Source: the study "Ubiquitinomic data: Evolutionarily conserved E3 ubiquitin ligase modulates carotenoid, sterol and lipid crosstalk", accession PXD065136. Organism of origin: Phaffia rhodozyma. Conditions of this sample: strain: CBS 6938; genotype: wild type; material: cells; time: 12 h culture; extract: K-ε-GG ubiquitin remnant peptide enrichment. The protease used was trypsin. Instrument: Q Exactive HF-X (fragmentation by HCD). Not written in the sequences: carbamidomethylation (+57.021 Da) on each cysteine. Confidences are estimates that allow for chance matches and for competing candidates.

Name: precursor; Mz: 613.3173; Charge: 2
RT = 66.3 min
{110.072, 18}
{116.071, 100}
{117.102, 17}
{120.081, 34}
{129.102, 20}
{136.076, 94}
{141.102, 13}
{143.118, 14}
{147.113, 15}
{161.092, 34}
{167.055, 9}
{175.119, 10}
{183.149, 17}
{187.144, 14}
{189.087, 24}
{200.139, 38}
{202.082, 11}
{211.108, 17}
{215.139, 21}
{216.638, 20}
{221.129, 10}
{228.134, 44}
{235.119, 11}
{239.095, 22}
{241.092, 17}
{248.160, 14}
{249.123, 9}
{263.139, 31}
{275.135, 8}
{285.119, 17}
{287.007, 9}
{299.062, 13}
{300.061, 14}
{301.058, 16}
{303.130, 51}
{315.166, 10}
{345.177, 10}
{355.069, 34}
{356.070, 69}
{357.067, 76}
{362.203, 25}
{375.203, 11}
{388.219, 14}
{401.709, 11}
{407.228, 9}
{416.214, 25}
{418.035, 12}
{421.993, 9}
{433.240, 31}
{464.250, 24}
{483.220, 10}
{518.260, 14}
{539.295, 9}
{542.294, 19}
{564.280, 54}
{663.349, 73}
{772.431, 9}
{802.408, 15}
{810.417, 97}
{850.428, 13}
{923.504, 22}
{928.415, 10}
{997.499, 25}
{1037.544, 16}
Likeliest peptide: TSNLFVMANTK
Assignment confidence: 0.99
Competing matches: none close
PTMs: none
Molecular formula: C53H88N14O17S
Matched intensity: 38%
Backbone bonds with an ion: 9 of 10
Precursor neutral mass: 1224.620 Da
Residues whose order the peaks leave open: T1-S2
Peak annotations:
120.081  imm(F)
129.102  y1-H2O
147.113  y1
161.092  a2
189.087  b2
248.160  y2
275.135  a3
285.119  b3-H2O
303.130  b3
315.166  internal SNL
345.177  y3-NH3
362.203  y3
375.203  internal NLF
388.219  a4
416.214  b4
433.240  y4
564.280  y5
663.349  y6
810.417  y7
923.504  y8
1037.544  y9